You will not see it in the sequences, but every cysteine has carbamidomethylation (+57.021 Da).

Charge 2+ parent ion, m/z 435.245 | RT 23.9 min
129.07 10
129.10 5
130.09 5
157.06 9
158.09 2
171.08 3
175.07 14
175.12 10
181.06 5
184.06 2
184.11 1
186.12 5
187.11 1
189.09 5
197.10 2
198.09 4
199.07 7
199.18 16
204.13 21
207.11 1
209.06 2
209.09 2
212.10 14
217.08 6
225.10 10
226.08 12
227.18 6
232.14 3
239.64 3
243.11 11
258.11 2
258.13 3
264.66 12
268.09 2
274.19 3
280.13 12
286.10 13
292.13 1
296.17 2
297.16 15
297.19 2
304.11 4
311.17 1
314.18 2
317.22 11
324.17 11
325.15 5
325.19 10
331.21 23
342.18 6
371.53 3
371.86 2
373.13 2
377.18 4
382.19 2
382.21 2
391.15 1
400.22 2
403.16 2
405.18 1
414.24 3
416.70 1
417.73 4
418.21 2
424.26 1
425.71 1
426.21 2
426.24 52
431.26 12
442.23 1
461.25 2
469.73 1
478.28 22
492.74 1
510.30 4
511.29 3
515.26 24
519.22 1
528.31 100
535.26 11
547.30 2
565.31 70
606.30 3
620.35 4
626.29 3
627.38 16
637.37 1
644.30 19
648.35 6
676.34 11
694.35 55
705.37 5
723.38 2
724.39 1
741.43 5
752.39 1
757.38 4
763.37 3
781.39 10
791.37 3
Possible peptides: {"QNVPNIGK": "almost certain, 99%"}
Modified residues: none; Molecular formula: C37H64N12O12; Calculated mass: 868.4767 Da; Matched intensity: 42%; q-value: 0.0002; From protein: 2-isopropylmalate synthase (leuA, A0A916KMD5); Protein positions: 188-195; Taxon: Dehalococcoides mccartyi; Order taken from the database: none
Interpreted peaks:
  528.31 y5
  426.24 precursor-H2O^2+
  204.13 y2
  627.38 y6
  226.08 b2-NH3
  264.66 y5^2+
  431.26 y4
  317.22 y3
  535.26 b5-H2O
  324.17 b3-H2O
  243.11 b2
  225.10 b2-H2O
  325.19 int. PNI
  342.18 b3
  648.35 b6-H2O
  186.12 y2-H2O
  325.15 b3-NH3
  130.09 y1-NH3
  741.43 y7
  129.10 y1-H2O
  705.37 b7-H2O
  511.29 y5-NH3
  414.24 y4-NH3
  314.18 a3
  382.21 int. PNIG
  723.38 b7
  424.26 int. VPNI
  724.39 y7-NH3
  187.11 y2-NH3
  311.17 int. NVP
Looks chimeric with: SSESFGVR [z=2] - b2 175.07, y1 175.12, y2 274.19, b3 304.11, y3 331.21, b4 391.15, y4 478.28, y5 565.31, y6 694.35, y7 781.39

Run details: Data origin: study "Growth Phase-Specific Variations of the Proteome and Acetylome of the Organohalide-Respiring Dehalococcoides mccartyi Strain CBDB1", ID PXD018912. Organism of origin: Dehalococcoides mccartyi CBDB1. The study examines how the proteome and the lysine acetylome of the organohalide-respiring bacterium Dehalococcoides mccartyi strain CBDB1 change across growth phases when it grows on 1,2,3-trichlorobenzene. Triplicate cultures were harvested in exponential and stationary phase. A second experiment also covered the inoculum and a control culture without electron acceptor, alongside transcript quantification of reductive dehalogenase genes. Conditions of this sample: strain: CBDB1; material: cells; medium: carbonate-buffered synthetic medium with acetate, hydrogen and 1,2,3-trichlorobenzene. The digesting enzyme was trypsin.